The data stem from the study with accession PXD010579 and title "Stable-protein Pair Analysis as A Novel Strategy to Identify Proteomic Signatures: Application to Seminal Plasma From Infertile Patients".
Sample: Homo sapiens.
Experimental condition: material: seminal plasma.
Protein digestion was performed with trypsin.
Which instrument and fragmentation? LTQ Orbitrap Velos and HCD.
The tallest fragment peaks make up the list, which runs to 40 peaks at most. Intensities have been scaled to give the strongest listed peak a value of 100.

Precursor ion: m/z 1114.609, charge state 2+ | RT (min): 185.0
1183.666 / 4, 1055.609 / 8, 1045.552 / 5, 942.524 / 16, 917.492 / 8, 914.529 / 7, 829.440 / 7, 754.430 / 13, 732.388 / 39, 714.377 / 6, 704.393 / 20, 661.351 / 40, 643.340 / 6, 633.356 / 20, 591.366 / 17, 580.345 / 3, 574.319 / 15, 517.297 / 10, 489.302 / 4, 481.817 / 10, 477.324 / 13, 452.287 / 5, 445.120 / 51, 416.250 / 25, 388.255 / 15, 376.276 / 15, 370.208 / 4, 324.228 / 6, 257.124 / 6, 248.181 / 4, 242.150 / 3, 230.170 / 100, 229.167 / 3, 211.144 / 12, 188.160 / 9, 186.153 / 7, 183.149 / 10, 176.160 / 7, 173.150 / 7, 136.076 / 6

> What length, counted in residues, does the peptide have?
15 residues.

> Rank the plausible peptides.
[TMT6plex]-WTGSAPILQQYYNTK[TMT6plex] - confident

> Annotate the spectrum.
cleaved tag = 230.170, b4+ = 661.351, b5+ = 732.388, b1+ = 416.250, a4+ = 633.356, a5+ = 704.393, y3+ = 591.366, b7+ = 942.524, b3+ = 574.319, y1+ = 376.276, a1+ = 388.255, y2+ = 477.324, y4+ = 754.430, int PI = 211.144, b2+ = 517.297, int PI-CO = 183.149, b8+ = 1055.609, y5+ = 917.492, a7+ = 914.529, b6+ = 829.440, imm(Y) = 136.076, b5-H2O+ = 714.377, int QQ = 257.124, int PIL = 324.228, b4-H2O+ = 643.340, int PILQ = 452.287, y6+ = 1045.552, int LQQ = 370.208, b9+ = 1183.666, a2+ = 489.302, int PILQQ = 580.345, int LQ = 242.150

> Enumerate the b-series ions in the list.
b1, b2, b3, b4, b5, b6, b7, b8 and b9.

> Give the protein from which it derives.
Protein-glutamine gamma-glutamyltransferase 4 (TGM4, P49221), residues 246 to 260.

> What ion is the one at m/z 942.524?
m/z 942.524 is b7+: the first 7 residues (WTGSAPI), charge 1+.